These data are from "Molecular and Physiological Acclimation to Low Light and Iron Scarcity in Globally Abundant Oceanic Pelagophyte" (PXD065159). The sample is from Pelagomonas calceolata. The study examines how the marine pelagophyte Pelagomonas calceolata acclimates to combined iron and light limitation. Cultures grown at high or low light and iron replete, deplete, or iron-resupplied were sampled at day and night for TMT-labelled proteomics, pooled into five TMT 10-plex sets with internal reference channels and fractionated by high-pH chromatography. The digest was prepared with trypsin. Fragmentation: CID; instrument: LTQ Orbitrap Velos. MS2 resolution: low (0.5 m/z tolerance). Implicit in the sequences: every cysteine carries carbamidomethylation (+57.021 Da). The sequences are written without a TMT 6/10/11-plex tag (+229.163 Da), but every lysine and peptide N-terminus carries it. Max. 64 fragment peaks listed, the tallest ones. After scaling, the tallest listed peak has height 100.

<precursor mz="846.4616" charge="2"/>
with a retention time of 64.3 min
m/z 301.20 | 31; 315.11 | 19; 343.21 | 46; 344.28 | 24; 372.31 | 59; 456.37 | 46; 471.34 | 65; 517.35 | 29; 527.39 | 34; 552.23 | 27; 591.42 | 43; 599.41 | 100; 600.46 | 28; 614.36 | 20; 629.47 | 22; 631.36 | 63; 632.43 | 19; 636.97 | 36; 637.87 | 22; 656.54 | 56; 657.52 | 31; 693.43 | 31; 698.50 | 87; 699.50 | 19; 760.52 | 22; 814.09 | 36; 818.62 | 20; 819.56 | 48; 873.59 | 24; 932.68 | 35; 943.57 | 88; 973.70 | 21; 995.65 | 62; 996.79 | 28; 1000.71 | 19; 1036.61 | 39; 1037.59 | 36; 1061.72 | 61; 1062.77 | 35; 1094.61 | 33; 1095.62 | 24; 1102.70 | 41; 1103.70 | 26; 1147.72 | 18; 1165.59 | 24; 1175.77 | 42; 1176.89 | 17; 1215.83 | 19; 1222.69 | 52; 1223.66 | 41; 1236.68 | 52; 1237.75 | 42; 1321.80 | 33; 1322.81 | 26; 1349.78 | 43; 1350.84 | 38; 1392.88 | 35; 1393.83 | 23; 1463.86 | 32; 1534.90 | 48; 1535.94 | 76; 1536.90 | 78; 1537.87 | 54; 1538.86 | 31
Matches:
1. LLAEYLENPSGTR (very high)
Modified residues: only the fixed ones
Molecular formula: C72[13C]4H123N18[15N]O24
Calculated monoisotopic mass: 1690.9093 Da
Precursor error: -0.4 ppm
Backbone bonds with an ion: 8 of 12
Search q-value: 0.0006
Organism: Pelagomonas calceolata
Observed mass: 1690.909 Da
Ions assigned:
b1+ 343.21
b2+ 456.37
y5+ 517.35
b3+ 527.39
y6-NH3+ 614.36
y6+ 631.36
y6+ iso1 632.43
b4+ 656.54
b4+ iso1 657.52
y7+ 760.52
b5+ 819.56
y8+ 873.59
b6+ 932.68
y9+ 1036.61
b7+ 1061.72
b7+ iso1 1062.77
a8+ or y10-H2O+ 1147.72
y10+ 1165.59
b8+ 1175.77
b8+ iso1 1176.89
y11+ 1236.68
y11+ iso1 1237.75
y12+ 1349.78
y12+ iso1 1350.84